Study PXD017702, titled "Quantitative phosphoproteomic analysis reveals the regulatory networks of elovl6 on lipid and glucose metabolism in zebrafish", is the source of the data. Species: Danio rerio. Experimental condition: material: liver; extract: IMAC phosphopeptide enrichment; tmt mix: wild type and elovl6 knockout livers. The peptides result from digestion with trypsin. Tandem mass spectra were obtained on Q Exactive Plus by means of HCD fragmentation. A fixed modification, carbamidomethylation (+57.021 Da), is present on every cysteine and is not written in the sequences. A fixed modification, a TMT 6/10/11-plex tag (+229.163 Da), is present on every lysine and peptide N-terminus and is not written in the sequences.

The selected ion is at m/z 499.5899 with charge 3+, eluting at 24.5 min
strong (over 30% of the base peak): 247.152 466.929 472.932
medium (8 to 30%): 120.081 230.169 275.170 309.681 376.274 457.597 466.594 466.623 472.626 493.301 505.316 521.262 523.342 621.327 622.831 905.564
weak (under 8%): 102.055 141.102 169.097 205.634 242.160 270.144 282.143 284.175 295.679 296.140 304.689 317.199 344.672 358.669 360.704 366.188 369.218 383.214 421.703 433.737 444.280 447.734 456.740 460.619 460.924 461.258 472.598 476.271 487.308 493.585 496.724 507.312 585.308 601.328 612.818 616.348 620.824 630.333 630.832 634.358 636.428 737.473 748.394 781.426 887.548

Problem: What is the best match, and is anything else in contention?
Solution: YRS[Phospho]FEEK [99%]

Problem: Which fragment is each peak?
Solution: immonium E (102.055), immonium F (120.081), cleaved tag (230.169), b2^2 (275.170), b3-H3PO4^2 (309.681), b3^2 (358.669), y1 (376.274), b4-H3PO4^2 (383.214), b5-H3PO4^2 (447.734), p-H3PO4^3 (466.929), y2-H2O (487.308), p-H2O^3 (493.585), b5^2 (496.724), y2 (505.316), y3-H2O (616.348), y3 (634.358), y4 (781.426)

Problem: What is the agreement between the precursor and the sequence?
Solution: theoretical_mz=499.5899; error=+0.1 ppm.

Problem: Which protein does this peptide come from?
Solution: Protein phosphatase 1 regulatory subunit 12A (ppp1r12a, Q6DRG7), residues 781 to 787.